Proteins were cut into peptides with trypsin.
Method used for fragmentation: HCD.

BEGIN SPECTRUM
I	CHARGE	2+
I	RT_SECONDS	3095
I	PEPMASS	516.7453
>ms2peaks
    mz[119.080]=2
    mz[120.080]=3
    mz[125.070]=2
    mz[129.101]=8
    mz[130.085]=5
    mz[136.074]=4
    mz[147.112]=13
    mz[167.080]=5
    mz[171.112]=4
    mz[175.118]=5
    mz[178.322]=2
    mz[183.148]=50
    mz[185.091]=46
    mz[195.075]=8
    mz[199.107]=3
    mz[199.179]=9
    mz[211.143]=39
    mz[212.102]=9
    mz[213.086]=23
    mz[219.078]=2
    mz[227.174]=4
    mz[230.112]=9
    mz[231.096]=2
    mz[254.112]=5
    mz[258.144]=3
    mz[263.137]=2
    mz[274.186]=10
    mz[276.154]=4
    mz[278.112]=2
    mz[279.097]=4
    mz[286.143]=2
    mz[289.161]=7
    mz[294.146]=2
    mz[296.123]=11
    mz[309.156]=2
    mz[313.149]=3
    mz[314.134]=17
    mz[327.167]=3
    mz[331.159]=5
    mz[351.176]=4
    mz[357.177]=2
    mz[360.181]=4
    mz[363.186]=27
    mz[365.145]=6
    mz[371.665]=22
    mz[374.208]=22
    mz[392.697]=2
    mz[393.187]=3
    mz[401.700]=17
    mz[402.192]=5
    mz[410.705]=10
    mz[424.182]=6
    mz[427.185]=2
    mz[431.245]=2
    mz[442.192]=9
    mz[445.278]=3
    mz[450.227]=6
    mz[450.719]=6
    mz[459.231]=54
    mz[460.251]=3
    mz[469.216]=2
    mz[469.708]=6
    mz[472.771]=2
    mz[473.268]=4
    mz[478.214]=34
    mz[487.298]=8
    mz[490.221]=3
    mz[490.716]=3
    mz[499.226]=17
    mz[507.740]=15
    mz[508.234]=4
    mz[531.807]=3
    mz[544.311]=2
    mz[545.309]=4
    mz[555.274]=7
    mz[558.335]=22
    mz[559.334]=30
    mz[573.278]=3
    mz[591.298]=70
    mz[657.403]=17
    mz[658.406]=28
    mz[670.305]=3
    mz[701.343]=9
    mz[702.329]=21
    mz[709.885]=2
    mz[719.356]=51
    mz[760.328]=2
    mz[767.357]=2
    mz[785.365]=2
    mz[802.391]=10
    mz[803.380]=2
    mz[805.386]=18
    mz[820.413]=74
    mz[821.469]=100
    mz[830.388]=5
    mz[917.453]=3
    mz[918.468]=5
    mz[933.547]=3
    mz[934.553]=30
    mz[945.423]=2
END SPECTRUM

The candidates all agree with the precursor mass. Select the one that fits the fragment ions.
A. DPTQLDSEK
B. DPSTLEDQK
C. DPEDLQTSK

A, which is DPTQLDSEK.

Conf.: 0.99
Fragment ions: y5 591.298, y8²⁺ 459.231, y6 719.356, a2 185.091, y4 478.214, y3 363.186, b2 213.086, y6-NH3 702.329, b3 314.134, y7-H2O²⁺ 401.700, precursor-H2O²⁺ 507.740, y1 147.112, b3-H2O 296.123, y7²⁺ 410.705, y7-H2O 802.391, b4 442.192, internal TQ 230.112, internal TQ-H2O 212.102, y6-H2O 701.343, b2-H2O 195.075, y1-H2O 129.101, b5 555.274, b4-H2O 424.182, y8-NH3²⁺ 450.719, y8-H2O²⁺ 450.227, y1-NH3 130.085, y7-NH3²⁺ 402.192, precursor-NH3²⁺ 508.234, y2 276.154, y6-H2O²⁺ 351.176, y6²⁺ 360.181, internal PT-CO 171.112, y8 917.453, b6 670.305, internal PTQ 327.167, y2-H2O 258.144, internal PT 199.107, a3 286.143, internal QLD 357.177, y4-NH3²⁺ 231.096, internal PTQ-H2O 309.156, y7-NH3 803.380